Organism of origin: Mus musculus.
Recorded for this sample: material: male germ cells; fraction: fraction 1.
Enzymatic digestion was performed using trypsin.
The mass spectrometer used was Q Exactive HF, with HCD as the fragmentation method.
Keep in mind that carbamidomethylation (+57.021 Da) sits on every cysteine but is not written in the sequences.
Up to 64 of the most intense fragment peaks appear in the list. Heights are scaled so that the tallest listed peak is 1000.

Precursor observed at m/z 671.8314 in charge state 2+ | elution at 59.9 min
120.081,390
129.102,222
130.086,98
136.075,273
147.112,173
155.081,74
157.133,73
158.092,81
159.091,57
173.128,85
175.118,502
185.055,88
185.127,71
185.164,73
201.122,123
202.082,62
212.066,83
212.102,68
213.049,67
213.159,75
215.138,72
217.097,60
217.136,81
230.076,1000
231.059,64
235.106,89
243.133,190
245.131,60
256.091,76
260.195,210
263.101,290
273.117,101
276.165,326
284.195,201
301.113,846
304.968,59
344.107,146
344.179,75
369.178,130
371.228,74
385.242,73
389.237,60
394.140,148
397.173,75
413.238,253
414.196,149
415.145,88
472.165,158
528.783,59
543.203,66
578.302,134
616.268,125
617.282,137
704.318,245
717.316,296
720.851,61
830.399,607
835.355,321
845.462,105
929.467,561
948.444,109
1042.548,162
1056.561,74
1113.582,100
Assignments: b(2) = 230.08, b(3) = 301.11, y(6) = 830.40, y(7) = 929.47, y(1) = 175.12, y(5) = 717.32, immonium Y = 136.08, internal-ALV = 284.20, y(8) = 1042.55, b(4) = 414.20, y(4) = 616.27, a(3) = 273.12, y(9) = 1113.58, b(2)-H2O = 212.07, y(1)-NH3 = 158.09, b(4)-NH3 = 397.17, internal-LV = 213.16, internal-LV-CO = 185.16, internal-AL-CO = 157.13, internal-IT = 215.14, internal-AL = 185.13, b(2)-NH3 = 213.05, internal-TYYD = 543.20, a(2) = 202.08
Matches:
#1 DNALVITYYDR	0.99
Molecular formula: C60H91N15O20
Calculated monoisotopic mass: 1341.6565 Da
Protein: Zinc finger protein ZPR1 (Zpr1, Q62384)
Residues: 214-224
Organism: Mus musculus
Residues the ladder does not order: D1-N2, Y8-D10